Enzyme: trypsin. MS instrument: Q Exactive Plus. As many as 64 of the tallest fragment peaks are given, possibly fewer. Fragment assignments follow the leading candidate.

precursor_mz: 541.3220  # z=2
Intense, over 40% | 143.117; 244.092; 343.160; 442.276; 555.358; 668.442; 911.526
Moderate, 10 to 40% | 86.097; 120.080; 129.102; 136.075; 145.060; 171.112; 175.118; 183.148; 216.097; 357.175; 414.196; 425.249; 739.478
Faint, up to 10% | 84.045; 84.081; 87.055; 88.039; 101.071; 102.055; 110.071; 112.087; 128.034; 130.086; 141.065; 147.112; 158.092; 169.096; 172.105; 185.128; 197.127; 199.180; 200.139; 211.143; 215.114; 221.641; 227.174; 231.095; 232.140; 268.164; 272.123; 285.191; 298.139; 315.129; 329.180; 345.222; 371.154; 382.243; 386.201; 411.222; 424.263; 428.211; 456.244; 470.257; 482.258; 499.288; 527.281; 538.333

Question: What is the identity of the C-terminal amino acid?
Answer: Arginine, R.

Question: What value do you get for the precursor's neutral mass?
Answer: The value is 1080.629 Da, the product of (m/z − 1.00728) and 2.

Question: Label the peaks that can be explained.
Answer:
86.097 → L/I immonium
112.087 → R-NH3 immonium
143.117 → a2
158.092 → y1-NH3
171.112 → b2
175.118 → y1
183.148 → IP-CO internal
185.128 → AL internal
199.180 → LI-CO internal
211.143 → IP internal
215.114 → y2-NH3
216.097 → D[Carbamidomethyl]A-CO internal
227.174 → LI internal
232.140 → y2
244.092 → D[Carbamidomethyl]A internal
268.164 → PIG internal
272.123 → VD[Carbamidomethyl] internal
343.160 → b3
345.222 → y3
357.175 → D[Carbamidomethyl]AL internal
386.201 → a4
414.196 → b4
424.263 → y4-H2O
425.249 → y4-NH3
442.276 → y4
456.244 → VD[Carbamidomethyl]AL internal
470.257 → D[Carbamidomethyl]ALI internal
499.288 → a5
527.281 → b5
538.333 → y5-NH3
555.358 → y5
668.442 → y6
739.478 → y7
911.526 → y8

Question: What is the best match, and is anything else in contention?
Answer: AVD[Carbamidomethyl]ALIPIGR 90%

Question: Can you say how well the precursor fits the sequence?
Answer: Calc. m/z 541.3218, error +0.3 ppm.

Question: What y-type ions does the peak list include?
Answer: y1, y2, y3, y4, y5, y6, y7 and y8.

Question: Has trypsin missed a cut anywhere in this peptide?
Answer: None present.